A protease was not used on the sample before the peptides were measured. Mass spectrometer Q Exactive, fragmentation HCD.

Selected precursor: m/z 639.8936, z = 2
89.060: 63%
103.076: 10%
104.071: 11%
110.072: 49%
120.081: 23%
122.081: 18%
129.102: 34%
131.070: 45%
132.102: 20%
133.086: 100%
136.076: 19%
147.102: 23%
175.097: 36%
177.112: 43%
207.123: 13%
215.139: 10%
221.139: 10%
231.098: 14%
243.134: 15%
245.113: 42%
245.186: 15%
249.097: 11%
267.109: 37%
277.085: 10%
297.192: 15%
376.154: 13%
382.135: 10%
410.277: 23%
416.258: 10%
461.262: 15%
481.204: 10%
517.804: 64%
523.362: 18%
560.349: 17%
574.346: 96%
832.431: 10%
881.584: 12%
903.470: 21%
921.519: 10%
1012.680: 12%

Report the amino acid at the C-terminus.
Leucine or isoleucine, symbol L/I.

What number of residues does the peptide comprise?
It contains 11 residues.

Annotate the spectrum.
ion	m/z
H immonium	110.072
y1+	132.102
y2+	245.186
b2-H2O+	249.097
b2+	267.109
b3+	382.135
b8++	461.262
b4+	481.204
b9++	517.804
b10++	574.346
b8+	921.519
y9+	1012.680

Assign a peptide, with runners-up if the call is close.
HEDVKKALLLL
Estimated confidence: 99%

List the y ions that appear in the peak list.
y1, y2 and y9.

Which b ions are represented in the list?
b2, b3, b4, b8, b9 and b10.